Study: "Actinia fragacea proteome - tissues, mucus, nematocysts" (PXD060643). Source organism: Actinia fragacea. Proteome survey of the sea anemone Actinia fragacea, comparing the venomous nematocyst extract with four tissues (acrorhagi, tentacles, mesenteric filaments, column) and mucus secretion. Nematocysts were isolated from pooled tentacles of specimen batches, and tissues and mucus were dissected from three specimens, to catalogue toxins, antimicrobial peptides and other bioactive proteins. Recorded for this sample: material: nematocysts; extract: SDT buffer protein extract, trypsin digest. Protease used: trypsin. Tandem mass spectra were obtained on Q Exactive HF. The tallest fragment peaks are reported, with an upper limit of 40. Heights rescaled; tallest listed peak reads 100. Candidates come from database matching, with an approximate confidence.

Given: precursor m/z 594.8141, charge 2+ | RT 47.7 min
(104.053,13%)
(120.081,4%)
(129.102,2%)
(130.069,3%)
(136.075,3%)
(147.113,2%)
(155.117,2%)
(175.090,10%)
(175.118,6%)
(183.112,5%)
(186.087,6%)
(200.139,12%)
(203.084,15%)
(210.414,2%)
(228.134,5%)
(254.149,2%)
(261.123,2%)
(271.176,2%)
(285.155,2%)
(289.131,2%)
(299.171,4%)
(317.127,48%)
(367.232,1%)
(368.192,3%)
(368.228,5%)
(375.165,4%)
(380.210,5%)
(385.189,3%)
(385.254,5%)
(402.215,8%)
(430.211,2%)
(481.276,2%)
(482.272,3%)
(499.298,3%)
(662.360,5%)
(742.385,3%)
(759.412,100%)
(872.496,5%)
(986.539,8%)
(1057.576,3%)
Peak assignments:
| m/z | ion |
|---|---|
| 175.118 | y1 |
| 385.254 | y3 |
| 499.298 | y4 |
| 662.360 | y5 |
| 759.412 | y6 |
| 380.210 | y6^2+ |
| 872.496 | y7 |
| 986.539 | y8 |
| 1057.576 | y9 |
| 203.084 | b2 |
| 317.127 | b3 |
| 430.211 | b4 |
| 271.176 | y2-17 |
| 368.228 | y3-17 |
| 482.272 | y4-17 |
| 742.385 | y6-17 |
| 175.090 | a2 |
| 289.131 | a3 |
| 402.215 | a4 |
| 186.087 | int(AN) |
| 200.139 | int(NI-28) |
| 228.134 | int(NI) |
| 261.123 | int(PY) |
| 299.171 | int(ANI) |
| 375.165 | int(PYN) |
| 104.053 | imm. M |
| 136.075 | imm. Y |
Assignment: MANIPYNPIR (confident)
Intensity explained: 89%
Cleavages seen: 8 of 9
Source protein: Failed axon connections homolog (LOC116300836, A0A6P8IG45)
Neutral mass: 1187.614 Da
Residues the ladder does not order: P8-I9